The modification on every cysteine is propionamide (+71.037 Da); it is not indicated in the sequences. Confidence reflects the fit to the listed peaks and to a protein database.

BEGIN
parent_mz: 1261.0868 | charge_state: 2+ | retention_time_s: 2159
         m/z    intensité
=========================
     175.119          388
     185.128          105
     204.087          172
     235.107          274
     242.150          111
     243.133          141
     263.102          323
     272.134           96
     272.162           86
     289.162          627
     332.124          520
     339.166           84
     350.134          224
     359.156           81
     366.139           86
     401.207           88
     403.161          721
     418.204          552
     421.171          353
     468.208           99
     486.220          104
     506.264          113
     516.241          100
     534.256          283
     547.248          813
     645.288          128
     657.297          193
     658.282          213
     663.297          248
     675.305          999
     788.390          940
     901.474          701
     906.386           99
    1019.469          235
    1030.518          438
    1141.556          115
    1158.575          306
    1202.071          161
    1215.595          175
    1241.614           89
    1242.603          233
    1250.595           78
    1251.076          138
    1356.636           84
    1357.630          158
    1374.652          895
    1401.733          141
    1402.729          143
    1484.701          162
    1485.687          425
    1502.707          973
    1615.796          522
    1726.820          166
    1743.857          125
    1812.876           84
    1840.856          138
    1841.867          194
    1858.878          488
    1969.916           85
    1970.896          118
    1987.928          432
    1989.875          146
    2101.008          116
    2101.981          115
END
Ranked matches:
- DFSALES(fo)QLQDTQELLQEENR (90%)
Chemical formula: C105H165N29O43
Matched intensity: 90%
Cleavages seen: 18 of 20
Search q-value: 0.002
From protein: Myosin-9 (MYH9, P35579)
Location: 1302-1322
Taxon: Homo sapiens
Precursor neutral mass: 2520.159 Da
Peak annotations: y_5 675.305, y_12 1502.707, y_6 788.390, y_11 1374.652, y_4 547.248, b_4-H2O 403.161, y_7 901.474, y_2 289.162, y_3 418.204, y_13 1615.796, b_3-H2O 332.124, y_15 1858.878, y_8 1030.518, y_16 1987.928, y_12-NH3 1485.687, y_1 175.119, b_4 421.171, b_2 263.102, y_9 1158.575, b_5 534.256, a_2 235.107, b_6 663.297, b_9 1019.469, y_10-NH3 1242.603, b_3 350.134, y_5-NH3 658.282, y_15-NH3 1841.867, y_5-H2O 657.297, y_14-NH3 1726.820, y_12-H2O 1484.701, y_11-NH3 1357.630, internal-LE 243.133, y_15-H2O 1840.856, b_6-H2O 645.288, y_14 1743.857, y_16-NH3 1970.896, y_17 2101.008, y_9-NH3 1141.556, a_5 506.264, internal-QL 242.150, internal-AL 185.128, internal-LES(fo)Q 486.220, b_5-H2O 516.241, b_8 906.386, y_2-NH3 272.134, y_10-H2O 1241.614, internal-SAL 272.162, y_16-H2O 1969.916, y_11-H2O 1356.636, internal-TQE 359.156

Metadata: Biological source: Homo sapiens. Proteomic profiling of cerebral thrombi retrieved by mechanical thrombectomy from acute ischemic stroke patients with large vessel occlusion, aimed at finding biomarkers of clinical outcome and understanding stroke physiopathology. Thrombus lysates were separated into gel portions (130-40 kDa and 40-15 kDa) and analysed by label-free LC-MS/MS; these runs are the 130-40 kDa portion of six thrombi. Conditions of this sample: material: cerebral thrombus; clinical group: acute ischemic stroke with large vessel occlusion; treatment: mechanical thrombectomy; extract: gel portion 130-40 kDa, in-gel tryptic digest. Protease for the digest: trypsin. Note that the data were acquired on Q Exactive with HCD fragmentation.